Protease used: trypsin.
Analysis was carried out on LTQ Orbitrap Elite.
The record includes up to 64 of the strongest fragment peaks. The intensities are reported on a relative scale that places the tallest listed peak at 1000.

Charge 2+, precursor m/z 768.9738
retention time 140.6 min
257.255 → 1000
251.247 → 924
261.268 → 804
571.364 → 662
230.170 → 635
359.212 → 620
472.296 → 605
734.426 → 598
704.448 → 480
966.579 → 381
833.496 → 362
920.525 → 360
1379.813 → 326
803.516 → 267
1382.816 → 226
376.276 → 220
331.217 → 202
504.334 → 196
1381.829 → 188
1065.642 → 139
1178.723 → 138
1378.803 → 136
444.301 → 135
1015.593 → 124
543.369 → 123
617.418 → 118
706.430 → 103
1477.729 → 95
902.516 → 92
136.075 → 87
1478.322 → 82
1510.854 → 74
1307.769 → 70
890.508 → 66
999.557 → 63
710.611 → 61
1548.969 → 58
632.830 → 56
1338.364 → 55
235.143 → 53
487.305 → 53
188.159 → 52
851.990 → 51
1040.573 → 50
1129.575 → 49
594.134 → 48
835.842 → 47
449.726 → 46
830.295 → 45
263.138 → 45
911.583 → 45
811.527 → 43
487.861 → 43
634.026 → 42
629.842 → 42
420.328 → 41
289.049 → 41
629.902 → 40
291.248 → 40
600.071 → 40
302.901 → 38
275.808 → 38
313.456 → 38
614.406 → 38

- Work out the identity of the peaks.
  y1 = 376.28 | y2 = 504.33 | y3 = 617.42 | y4 = 704.45 | y5 = 803.52 | y6 = 966.58 | y7 = 1065.64 | y8 = 1178.72 | b1 = 359.21 | b2 = 472.30 | b3 = 571.36 | b4 = 734.43 | b5 = 833.50 | b6 = 920.53 | y2-NH3 = 487.31 | b6-H2O = 902.52 | b7-H2O = 1015.59 | a1 = 331.22 | a2 = 444.30 | a3 = 543.37 | a4 = 706.43 | int VY-CO = 235.14 | int VY = 263.14 | imm. Y = 136.08 | cleaved tag = 230.17

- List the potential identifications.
  (tmt)-ELVYVSLQK(tmt)
Confidence: very high

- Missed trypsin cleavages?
  None were missed.

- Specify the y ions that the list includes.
  y1, y2, y3, y4, y5, y6, y7 and y8.